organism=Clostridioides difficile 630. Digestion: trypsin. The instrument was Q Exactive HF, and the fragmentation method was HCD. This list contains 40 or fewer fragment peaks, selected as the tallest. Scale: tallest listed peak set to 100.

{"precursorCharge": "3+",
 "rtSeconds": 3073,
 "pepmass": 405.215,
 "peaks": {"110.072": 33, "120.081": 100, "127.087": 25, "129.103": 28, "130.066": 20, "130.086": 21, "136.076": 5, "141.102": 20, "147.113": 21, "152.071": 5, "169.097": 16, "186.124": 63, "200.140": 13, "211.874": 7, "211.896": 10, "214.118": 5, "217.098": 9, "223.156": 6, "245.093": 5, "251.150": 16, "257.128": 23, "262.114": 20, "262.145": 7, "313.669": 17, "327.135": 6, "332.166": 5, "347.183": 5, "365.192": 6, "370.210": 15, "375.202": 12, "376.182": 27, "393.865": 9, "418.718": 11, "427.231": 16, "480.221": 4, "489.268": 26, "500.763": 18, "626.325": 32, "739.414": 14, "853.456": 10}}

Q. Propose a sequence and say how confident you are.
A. NVFNLHINDK [confident]

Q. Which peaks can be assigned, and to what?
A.
110.072  Imm-H
120.081  Imm-F
129.103  y1-H2O
130.086  y1-NH3
147.113  y1
186.124  a2
214.118  b2
223.156  internal LH-CO
251.150  internal LH
313.669  y5^2+
365.192  internal NLH
370.210  y6^2+
375.202  internal FNL
376.182  y3
418.718  y7-NH3^2+
427.231  y7^2+
480.221  internal HIND
489.268  y4
500.763  y8^2+
626.325  y5
739.414  y6
853.456  y7

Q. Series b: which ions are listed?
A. b2.

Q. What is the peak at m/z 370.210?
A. The peak at m/z 370.210 is assigned to y6^2+, which represents the last 6 residues (LHINDK), charge 2+.

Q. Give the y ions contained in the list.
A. y1, y3, y4, y5, y6, y7 and y8.